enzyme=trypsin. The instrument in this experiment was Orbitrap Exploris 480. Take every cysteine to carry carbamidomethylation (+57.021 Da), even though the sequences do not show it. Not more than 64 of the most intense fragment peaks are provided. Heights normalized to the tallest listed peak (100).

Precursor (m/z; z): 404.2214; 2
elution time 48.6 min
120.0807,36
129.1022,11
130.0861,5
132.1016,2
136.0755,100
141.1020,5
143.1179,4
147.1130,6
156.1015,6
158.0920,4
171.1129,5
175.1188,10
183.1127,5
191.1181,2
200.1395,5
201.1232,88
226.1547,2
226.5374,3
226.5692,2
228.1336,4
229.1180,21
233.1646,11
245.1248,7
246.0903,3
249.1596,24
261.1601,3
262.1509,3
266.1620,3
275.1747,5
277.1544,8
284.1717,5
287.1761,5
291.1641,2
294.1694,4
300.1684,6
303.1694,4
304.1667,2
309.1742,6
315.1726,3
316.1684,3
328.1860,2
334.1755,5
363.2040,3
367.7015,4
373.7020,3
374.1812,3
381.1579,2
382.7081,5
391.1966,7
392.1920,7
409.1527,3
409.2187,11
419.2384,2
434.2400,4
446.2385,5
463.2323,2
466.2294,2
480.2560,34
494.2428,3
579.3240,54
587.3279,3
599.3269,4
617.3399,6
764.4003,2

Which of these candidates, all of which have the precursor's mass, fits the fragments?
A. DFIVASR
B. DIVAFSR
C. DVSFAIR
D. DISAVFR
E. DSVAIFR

Answer: B (DIVAFSR). Series b and y, matched ions: 2 for A, 7 for B, 1 for C, 3 for D and 1 for E.

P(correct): 0.99
Fragment matches: a2 = 201.12, y5 = 579.32, Imm-F = 120.08, y4 = 480.26, b2 = 229.12, y3 = 409.22, y1 = 175.12, y2-NH3 = 245.12, y3-NH3 = 392.19, int. VA = 171.11, int. VA-CO = 143.12, y1-NH3 = 158.09, y2 = 262.15, y4-NH3 = 463.23, b3 = 328.19